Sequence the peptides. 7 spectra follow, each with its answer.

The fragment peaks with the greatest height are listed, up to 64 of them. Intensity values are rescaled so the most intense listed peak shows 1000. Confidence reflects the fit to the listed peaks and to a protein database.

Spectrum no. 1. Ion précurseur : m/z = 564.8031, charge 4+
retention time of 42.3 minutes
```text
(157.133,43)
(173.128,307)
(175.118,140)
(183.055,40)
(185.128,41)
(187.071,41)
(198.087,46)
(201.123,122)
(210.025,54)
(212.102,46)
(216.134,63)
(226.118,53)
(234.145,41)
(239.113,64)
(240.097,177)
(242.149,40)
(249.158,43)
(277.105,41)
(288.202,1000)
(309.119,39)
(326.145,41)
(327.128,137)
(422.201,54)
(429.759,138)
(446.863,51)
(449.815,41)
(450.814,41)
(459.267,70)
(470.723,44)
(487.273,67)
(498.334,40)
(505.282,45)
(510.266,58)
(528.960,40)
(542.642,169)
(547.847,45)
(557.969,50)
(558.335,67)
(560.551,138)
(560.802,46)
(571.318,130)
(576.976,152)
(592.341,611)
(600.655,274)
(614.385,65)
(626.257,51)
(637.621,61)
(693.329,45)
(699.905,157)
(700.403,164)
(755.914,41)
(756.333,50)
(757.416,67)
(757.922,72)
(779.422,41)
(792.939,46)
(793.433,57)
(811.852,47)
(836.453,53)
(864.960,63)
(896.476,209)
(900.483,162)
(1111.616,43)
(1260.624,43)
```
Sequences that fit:
- QQSIAGSADSKPIDVSRLDLR (very strong, 99%)
Elemental formula: C94H162N30O34; Backbone bonds with an ion: 11 of 20
Annotated peaks: y2 (288.20), y10 2+ (592.34), internal SI-CO (173.13), y17 3+ (600.66), b2-NH3 (240.10), y12 2+ isotope (700.40), y17 2+ (900.48), y12 2+ (699.91), y16 3+ (576.98), y1 (175.12), precursor-NH3 4+ (560.55), y7 2+ (429.76), b3-NH3 (327.13), internal SI (201.12), y13 2+ isotope (757.92), y13 2+ (757.42), y8 2+ (487.27), b2-H2O (239.11), y16 2+ (864.96), internal SK (216.13), b5-H2O (510.27), y15 2+ (836.45), y15 3+ (557.97), precursor-NH3 4+ isotope (560.80), y14 2+ (792.94), y13 3+ (505.28), internal IA-CO (157.13), internal AD (187.07), internal IA (185.13), b3-H2O (326.15), internal IAG (242.15), y14 3+ (528.96)

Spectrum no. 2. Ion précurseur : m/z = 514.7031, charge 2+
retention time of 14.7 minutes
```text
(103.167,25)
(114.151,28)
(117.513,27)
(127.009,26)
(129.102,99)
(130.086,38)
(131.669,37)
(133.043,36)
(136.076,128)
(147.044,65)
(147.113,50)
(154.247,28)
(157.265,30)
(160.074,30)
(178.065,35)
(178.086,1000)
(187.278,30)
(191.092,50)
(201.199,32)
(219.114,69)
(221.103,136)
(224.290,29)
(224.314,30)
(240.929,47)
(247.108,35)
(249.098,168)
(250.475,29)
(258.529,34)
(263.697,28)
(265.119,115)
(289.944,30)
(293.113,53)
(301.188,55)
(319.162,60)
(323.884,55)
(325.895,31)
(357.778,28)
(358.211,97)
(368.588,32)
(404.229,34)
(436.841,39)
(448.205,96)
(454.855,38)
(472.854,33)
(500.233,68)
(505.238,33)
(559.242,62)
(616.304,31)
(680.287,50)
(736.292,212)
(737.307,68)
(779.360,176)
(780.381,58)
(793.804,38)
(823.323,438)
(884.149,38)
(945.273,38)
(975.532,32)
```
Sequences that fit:
- (+42.01)-YSC(+57.02)QEGDK (very strong, 99%)
Elemental formula: C41H61N11O18S; Backbone bonds with an ion: 5 of 7
Annotated peaks: a1 (178.09), y7 (823.32), y6 (736.29), immonium Y (136.08), a2 (265.12), y1-H2O (129.10), y4 (448.21), y5-NH3 (559.24), y3 (319.16), b2 (293.11), y1 (147.11), y1-NH3 (130.09), immonium C(cam) (133.04)

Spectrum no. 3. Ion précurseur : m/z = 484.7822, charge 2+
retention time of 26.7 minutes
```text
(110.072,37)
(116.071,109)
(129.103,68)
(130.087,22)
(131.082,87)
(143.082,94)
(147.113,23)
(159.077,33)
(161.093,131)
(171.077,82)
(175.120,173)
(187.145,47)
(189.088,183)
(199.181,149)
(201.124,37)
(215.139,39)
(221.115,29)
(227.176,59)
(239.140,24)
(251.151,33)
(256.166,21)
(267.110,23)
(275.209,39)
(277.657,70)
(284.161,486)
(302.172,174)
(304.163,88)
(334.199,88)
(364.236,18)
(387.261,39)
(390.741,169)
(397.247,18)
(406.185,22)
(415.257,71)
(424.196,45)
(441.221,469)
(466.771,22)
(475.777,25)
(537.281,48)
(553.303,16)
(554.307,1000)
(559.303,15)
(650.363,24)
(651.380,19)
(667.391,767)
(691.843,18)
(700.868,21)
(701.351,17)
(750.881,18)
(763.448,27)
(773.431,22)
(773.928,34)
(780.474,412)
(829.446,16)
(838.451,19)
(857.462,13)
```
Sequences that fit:
- STLIIHER (strong, 85%)
- STLIIHQ(+0.98)R (very weak, 5%)
Elemental formula: C42H73N13O13; Backbone bonds with an ion: 6 of 7
Annotated peaks for the first candidate: y4 (554.31), y5 (667.39), b3-H2O (284.16), y3 (441.22), y6 (780.47), b2 (189.09), b3 (302.17), y1 (175.12), y6 2+ (390.74), internal LI-CO (199.18), a2 (161.09), y2 (304.16), y5 2+ (334.20), b2-H2O (171.08), b4 (415.26), y4 2+ (277.66), internal LI (227.18), y4-NH3 (537.28), internal TL-CO (187.15), y3-NH3 (424.20), a4 (387.26), internal TL (215.14), immonium H (110.07), internal IH (251.15), y6-NH3 (763.45), precursor-H2O 2+ (475.78), y5-NH3 (650.36), internal HE (267.11), internal IIH (364.24), b4-H2O (397.25)

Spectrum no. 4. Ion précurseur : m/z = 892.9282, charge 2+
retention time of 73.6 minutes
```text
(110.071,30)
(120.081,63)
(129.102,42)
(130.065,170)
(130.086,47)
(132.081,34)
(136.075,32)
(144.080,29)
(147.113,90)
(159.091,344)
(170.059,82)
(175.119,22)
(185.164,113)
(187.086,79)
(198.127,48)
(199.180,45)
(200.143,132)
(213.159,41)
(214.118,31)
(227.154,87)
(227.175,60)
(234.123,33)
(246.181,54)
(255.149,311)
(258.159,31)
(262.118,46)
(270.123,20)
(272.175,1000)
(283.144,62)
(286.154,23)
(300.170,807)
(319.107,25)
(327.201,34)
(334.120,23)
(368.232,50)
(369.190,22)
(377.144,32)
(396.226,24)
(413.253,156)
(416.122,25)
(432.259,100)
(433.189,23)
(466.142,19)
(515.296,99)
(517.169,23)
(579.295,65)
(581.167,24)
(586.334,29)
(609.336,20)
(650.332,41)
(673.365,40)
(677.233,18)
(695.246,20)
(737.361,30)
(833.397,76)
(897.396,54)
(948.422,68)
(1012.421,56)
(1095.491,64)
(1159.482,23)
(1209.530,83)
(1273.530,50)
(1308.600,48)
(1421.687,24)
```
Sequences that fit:
- WLLVNFDC(+57.02)SAM(+15.99)WVK (very strong, 99%)
Elemental formula: C83H121N19O21S2; Backbone bonds with an ion: 12 of 13
Annotated peaks: a2 (272.18), b2 (300.17), immonium W (159.09), b3 (413.25), internal LV-CO (185.16), y3 (432.26), y4-CH4SO (515.30), y1 (147.11), y10-CH4SO (1209.53), y7-CH4SO (833.40), y8-CH4SO (948.42), y4 (579.30), y9-CH4SO (1095.49), immonium F (120.08), internal LL (227.18), y8 (1012.42), y2 (246.18), y7 (897.40), y10 (1273.53), y11-CH4SO (1308.60), y1-NH3 (130.09), internal NF (262.12), internal LL-CO (199.18), y1-H2O (129.10), internal LV (213.16), y5 (650.33), y6-CH4SO (673.37), internal LVN (327.20), internal NF-CO (234.12), internal NFD (377.14), internal WV-CO (258.16), internal VN (214.12), y6 (737.36), y5-CH4SO (586.33), internal C(+57.02)SA (319.11), y12-CH4SO (1421.69), y9 (1159.48), internal M(+15.99)W (334.12), internal M(+15.99)WV (433.19), internal WV (286.15), b5-NH3 (609.34), internal C(+57.02)SAM(+15.99) (466.14)

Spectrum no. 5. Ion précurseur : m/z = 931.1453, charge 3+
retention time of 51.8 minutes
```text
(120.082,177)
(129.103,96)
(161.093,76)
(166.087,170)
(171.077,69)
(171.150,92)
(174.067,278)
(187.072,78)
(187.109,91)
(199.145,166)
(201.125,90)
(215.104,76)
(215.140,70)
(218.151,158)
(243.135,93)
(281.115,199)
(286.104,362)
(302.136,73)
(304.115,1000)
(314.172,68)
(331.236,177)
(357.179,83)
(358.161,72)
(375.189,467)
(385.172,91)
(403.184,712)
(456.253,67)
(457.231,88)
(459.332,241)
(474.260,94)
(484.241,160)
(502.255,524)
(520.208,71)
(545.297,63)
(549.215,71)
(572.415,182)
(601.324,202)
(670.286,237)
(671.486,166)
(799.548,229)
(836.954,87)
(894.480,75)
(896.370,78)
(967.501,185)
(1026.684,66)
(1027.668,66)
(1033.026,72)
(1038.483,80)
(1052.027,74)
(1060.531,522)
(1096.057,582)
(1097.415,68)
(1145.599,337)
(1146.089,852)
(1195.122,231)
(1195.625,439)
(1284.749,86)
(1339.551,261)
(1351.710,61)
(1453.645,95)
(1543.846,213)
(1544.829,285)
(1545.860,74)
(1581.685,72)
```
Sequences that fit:
- TSDVVVAGEFDQGSDEENIQVLKIAK (very strong, 99%)
Elemental formula: C120H195N31O45; Backbone bonds with an ion: 15 of 25
Annotated peaks: b3 (304.12), b4 (403.18), y20 2+ (1096.06), b5 (502.26), y19 2+ (1060.53), a4 (375.19), y22 2+ isotope (1195.63), b3-H2O (286.10), y21 2+ (1145.60), y4 (459.33), y22 2+ (1195.12), y7 (799.55), y14 (1543.85), b6 (601.32), y17 2+ (967.50), y5 (572.42), immonium F (120.08), y3 (331.24), internal VV (199.15), y6 (671.49), b5-H2O (484.24), y2 (218.15), y1-H2O (129.10), a5 (474.26), internal VV-CO (171.15), internal DV-CO (187.11), b4-H2O (385.17), y2-NH3 (201.13), y11 (1284.75), internal ENI (357.18), internal GE (187.07), a2 (161.09), internal DV (215.10), y19-NH3 2+ (1052.03), internal SDV (302.14), internal EFDQ (520.21), b2-H2O (171.08), internal DVV (314.17), y9 (1026.68)

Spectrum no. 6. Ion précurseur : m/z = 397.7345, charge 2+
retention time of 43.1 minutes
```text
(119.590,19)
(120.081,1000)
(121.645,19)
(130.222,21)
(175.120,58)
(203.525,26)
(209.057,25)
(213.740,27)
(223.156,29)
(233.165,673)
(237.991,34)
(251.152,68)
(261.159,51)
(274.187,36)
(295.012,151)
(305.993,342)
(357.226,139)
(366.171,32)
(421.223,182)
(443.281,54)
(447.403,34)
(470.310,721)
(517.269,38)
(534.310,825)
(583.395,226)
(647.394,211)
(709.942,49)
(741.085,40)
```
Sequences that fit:
- FLLM(+15.99)VR (very strong, 99%)
Elemental formula: C37H63N9O8S; Backbone bonds with an ion: 5 of 5
Annotated peaks: immonium F (120.08), y4 (534.31), y4-CH4SO (470.31), a2 (233.17), y5-CH4SO (583.40), y5 (647.39), y3 (421.22), y3-CH4SO (357.23), y1 (175.12), b2 (261.16), y2 (274.19)

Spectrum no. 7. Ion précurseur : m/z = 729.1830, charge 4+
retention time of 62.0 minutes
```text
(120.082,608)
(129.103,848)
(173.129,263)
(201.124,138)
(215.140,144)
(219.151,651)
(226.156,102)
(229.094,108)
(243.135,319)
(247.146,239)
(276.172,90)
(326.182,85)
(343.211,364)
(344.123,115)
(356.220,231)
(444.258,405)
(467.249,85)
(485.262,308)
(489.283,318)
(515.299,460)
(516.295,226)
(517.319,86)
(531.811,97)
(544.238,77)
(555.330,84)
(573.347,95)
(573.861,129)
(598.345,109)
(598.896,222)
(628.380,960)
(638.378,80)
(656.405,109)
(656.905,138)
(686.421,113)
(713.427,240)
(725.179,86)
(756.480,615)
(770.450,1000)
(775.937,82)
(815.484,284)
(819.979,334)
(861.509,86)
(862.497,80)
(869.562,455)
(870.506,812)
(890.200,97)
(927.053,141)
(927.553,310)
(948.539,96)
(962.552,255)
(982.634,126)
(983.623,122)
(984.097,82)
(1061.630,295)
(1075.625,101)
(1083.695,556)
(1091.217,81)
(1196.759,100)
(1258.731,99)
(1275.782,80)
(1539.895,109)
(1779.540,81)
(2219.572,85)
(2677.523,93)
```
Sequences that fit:
- VFKNPKFSILTVNNDITLLKLATPAR (very strong, 99%)
Elemental formula: C135H225N35O36; Backbone bonds with an ion: 20 of 25
Annotated peaks: y14 2+ (770.45), y6 (628.38), y16 2+ (870.51), a2 (219.15), y7 (756.48), immonium F (120.08), y10 (1083.70), y5 (515.30), y8 (869.56), y4 (444.26), y3 (343.21), y15 2+ (819.98), b4 (489.28), y17 2+ isotope (927.55), b9 (1061.63), internal SI-CO (173.13), y13 2+ (713.43), b2 (247.15), y11 2+ (598.90), internal LT (215.14), y17 2+ (927.05), internal SI (201.12), y12 2+ isotope (656.91), y9 (982.63), internal NND (344.12), y12 2+ (656.41), y14 (1539.90), internal NN (229.09), internal PK (226.16), y11 (1196.76), b11-NH3 (1258.73), b24 3+ (890.20), b8 (948.54), internal PKFSI (573.35), internal FK (276.17), b7 (861.51), y3-NH3 (326.18), b11 2+ (638.38)

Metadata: Sample: Homo sapiens. The peptides come from proteins digested with trypsin. The technique used to fragment the peptides was HCD.